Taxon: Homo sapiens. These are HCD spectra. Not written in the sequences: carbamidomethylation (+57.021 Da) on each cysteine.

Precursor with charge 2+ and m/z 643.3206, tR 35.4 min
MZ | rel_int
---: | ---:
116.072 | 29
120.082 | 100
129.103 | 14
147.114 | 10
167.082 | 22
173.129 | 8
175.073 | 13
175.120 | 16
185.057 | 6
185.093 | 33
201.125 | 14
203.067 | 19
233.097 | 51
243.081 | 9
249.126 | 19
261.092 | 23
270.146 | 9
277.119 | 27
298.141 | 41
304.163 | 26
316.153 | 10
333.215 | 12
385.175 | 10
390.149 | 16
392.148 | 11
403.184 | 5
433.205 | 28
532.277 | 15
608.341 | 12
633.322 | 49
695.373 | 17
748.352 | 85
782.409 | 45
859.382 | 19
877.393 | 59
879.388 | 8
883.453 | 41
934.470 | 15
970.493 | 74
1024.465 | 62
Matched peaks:
y1 147.114
y3 333.215
y5 608.341
y6 695.373
y7 782.409
y8 883.453
y9 970.493
b2 203.067
b3 316.153
b4 403.184
y1-H2O 129.103
b2-H2O 185.057
b3-H2O 298.141
b4-H2O 385.175
a2 175.073
immonium F 120.082
Suggested sequence: DSLSTSSFQSVK (99%)
Modifications: none | Calculated mass: 1284.6198 Da | Precursor mass error: +5.4 ppm | Matched intensity: 40% | Bond coverage: 8 of 11 | Order taken from the database: D1-S2, F8-Q9, S10-V11